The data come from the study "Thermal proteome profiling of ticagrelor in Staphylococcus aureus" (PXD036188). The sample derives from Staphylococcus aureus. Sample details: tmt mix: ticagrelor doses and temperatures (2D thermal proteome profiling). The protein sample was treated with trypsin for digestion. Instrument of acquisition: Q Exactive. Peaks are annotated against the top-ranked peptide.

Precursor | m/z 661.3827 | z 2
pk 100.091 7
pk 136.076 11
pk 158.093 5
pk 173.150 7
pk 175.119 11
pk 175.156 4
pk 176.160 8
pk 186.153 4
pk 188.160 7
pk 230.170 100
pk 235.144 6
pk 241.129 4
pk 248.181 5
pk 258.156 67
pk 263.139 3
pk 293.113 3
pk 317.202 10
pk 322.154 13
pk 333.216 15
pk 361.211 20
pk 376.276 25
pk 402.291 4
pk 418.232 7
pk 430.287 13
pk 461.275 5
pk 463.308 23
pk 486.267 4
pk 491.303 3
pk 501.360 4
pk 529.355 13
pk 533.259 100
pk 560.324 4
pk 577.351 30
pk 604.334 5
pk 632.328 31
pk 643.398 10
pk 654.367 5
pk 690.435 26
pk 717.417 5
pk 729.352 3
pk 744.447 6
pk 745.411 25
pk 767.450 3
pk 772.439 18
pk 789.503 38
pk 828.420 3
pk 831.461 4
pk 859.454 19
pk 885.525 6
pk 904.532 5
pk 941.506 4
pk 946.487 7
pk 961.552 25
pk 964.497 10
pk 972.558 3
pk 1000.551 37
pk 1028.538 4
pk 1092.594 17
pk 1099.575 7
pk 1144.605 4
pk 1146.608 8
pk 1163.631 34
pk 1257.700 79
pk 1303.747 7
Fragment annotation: y_1 +K(+229.16) at 376.28 | y_2 +S at 463.31 | y_3 +N at 577.35 | y_4 +L at 690.44 | y_5 +V at 789.50 | y_6 +D at 904.53 | y_7 +G at 961.55 | b_1 +(+229.16)-M at 361.21 | b_2 +G at 418.23 | b_3 +D at 533.26 | b_4 +V at 632.33 | b_5 +L at 745.41 | b_6 +N at 859.45 | b_7 +S at 946.49 | y_3-NH3 at 560.32 | a_1 at 333.22 | a_4 at 604.33 | a_5 at 717.42 | a_6 at 831.46 | cleaved tag at 230.17
Suggested sequence: (+229.16)-MGDVLNSK(+229.16) - confident
Modified residues: a TMT 6/10/11-plex tag on the N-terminus and a TMT 6/10/11-plex tag on K8; Theoretical neutral mass: 1320.7477 Da; Precursor error: +2.4 ppm; Bond coverage: 7 of 7; Observed mass: 1320.751 Da; Stretches of unproven order: none